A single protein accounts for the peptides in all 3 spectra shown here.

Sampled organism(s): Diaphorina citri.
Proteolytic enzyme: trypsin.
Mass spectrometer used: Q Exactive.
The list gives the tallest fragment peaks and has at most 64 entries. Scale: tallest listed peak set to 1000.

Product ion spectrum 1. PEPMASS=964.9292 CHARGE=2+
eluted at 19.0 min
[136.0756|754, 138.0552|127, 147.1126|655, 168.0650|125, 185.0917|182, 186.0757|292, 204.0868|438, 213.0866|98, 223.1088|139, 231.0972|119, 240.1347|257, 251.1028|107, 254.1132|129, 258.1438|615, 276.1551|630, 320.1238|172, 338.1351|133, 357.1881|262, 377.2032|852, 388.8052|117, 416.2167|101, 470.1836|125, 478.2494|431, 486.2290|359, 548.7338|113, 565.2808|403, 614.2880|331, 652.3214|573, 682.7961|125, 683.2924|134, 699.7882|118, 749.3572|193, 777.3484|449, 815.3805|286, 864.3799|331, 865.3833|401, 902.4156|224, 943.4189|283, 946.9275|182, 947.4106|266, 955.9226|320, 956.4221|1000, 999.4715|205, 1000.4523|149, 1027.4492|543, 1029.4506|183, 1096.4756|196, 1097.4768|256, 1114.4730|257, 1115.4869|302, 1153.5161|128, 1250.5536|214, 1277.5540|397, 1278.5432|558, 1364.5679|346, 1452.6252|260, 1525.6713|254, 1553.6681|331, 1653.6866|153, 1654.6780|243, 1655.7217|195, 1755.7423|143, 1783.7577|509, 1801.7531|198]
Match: RAEEQYSYSYSSTTEK
Certainty: near certain, 99%
Assigned peaks:
y1 147.1126
y2 276.1551
y3 377.2032
y4 478.2494
y5 565.2808
y6 652.3214
y7 815.3805
y8 902.4156
b3 357.1881
b4 486.2290
b5 614.2880
b6 777.3484
b7 864.3799
b8 1027.4492
b9 1114.4730
b10 1277.5540
b11 1364.5679
b11++ 682.7961
b14 1653.6866
y2-H2O 258.1438
y15-NH3 1755.7423
b9-H2O 1096.4756
b9-H2O++ 548.7338
a6 749.3572
prec-H2O++ 955.9226
prec-NH3++ 956.4221
TE-H2O internal 213.0866
YS-CO internal 223.1088
TE internal 231.0972
YS internal 251.1028
SYS-H2O internal 320.1238
SYS internal 338.1351
Y immonium 136.0756
b11++ isotope 683.2924
b9-H2O isotope 1097.4768
b14 isotope 1654.6780

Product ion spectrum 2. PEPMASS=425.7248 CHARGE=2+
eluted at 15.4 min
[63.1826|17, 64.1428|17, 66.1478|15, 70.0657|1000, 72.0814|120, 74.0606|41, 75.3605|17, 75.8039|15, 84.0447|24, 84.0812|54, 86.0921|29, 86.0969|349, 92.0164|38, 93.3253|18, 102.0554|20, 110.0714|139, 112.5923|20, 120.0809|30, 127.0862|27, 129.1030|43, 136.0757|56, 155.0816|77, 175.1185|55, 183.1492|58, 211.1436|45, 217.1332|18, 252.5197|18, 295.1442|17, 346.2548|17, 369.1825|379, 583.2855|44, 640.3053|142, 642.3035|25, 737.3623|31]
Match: LPGGTSYR
Certainty: near certain, 98%
Assigned peaks:
y1 175.1185
y5 583.2855
y6 640.3053
y7 737.3623
y7++ 369.1825
b2 211.1436
a2 183.1492
PG-CO internal 127.0862
PG internal 155.0816
P immonium 70.0657
T immonium 74.0606
L/I immonium 86.0969
Y immonium 136.0757

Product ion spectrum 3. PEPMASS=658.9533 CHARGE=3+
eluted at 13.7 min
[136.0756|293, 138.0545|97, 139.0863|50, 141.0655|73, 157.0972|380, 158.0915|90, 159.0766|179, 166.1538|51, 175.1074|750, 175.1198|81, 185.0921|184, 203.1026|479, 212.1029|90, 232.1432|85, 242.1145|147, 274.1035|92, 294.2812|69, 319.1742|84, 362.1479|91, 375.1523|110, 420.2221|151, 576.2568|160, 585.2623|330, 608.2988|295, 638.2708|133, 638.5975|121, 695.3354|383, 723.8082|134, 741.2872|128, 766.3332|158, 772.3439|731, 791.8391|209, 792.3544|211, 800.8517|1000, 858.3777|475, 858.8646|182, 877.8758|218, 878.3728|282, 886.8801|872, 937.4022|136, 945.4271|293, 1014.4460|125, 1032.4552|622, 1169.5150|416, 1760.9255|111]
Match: TTGDGPGGYHSSYSSTTSGR
Certainty: near certain, 99%
Assigned peaks:
y1 175.1198
y2 232.1432
y3 319.1742
y4 420.2221
y6 608.2988
y7 695.3354
y9 945.4271
y10 1032.4552
y11 1169.5150
y11++ 585.2623
y14++ 723.8082
y15++ 772.3439
y16++ 800.8517
y17++ 858.3777
y18++ 886.8801
y19++ 937.4022
b2 203.1026
b4 375.1523
y1-NH3 158.0915
y10-H2O 1014.4460
y11-H2O++ 576.2568
y16-H2O++ 791.8391
y16-NH3++ 792.3544
y18-H2O++ 877.8758
y18-NH3++ 878.3728
b2-H2O 185.0921
b3-H2O 242.1145
a2 175.1074
TG-H2O internal 141.0655
TG internal 159.0766
GPG internal 212.1029
TGD internal 274.1035
Y immonium 136.0756

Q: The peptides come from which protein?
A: Protein anoxia up-regulated (LOC103513598, A0A1S3D8S7).

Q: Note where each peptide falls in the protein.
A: RAEEQYSYSYSSTTEK (23-38), TTGDGPGGYHSSYSSTTSGR (81-100), LPGGTSYR (101-108).

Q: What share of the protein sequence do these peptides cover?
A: 44 of 114 residues covered (39%).